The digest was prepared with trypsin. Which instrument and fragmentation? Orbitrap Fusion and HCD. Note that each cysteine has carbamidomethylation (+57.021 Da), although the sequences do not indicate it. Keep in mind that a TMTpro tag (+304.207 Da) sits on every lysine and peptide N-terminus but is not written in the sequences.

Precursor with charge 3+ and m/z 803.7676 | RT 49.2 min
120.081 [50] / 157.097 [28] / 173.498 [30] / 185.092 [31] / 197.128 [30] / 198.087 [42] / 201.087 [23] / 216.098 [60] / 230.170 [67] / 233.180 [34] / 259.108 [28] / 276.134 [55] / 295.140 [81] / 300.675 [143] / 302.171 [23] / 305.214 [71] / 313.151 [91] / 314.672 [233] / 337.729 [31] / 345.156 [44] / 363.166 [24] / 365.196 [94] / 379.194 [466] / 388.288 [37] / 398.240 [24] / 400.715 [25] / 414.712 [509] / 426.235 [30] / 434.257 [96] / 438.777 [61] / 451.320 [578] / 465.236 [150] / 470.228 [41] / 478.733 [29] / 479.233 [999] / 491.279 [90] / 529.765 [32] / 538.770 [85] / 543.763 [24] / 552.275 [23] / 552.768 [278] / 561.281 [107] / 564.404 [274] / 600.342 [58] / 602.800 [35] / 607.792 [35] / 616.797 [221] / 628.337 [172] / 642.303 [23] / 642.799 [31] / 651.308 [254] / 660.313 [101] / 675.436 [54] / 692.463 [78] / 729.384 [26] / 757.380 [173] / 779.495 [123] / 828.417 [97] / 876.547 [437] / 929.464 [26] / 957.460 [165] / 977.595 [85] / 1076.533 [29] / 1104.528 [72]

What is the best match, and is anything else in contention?
EGHEAEFQSLTPSQIK 99%

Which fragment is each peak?
imm F at 120.081; int. PS-28 at 157.097; int. PS at 185.092; int. QS-18 at 198.087; int. EA at 201.087; int. QS at 216.098; int. FQ at 276.134; int. PSQ-18 at 295.140; int. SLT at 302.171; cleaved tag at 305.214; int. PSQ at 313.151; b3^2 at 314.672; int. FQS-18 at 345.156; int. FQS at 363.166; b4^2 at 379.194; b5^2 at 414.712; int. PSQI at 426.235; b1 at 434.257; y5^2 at 438.777; y1 at 451.320; b6-18^2 at 470.228; b6^2 at 479.233; b2 at 491.279; b7-18^2 at 543.763; b7^2 at 552.768; y2 at 564.404; a3 at 600.342; b8-18^2 at 607.792; b8^2 at 616.797; b3 at 628.337; b9-18^2 at 651.308; b9^2 at 660.313; y3-17 at 675.436; y3 at 692.463; a4 at 729.384; b4 at 757.380; y4 at 779.495; b5 at 828.417; y5 at 876.547; a6 at 929.464; b6 at 957.460; y6 at 977.595; a7 at 1076.533; b7 at 1104.528

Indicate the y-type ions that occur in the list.
y1, y2, y3, y4, y5 and y6.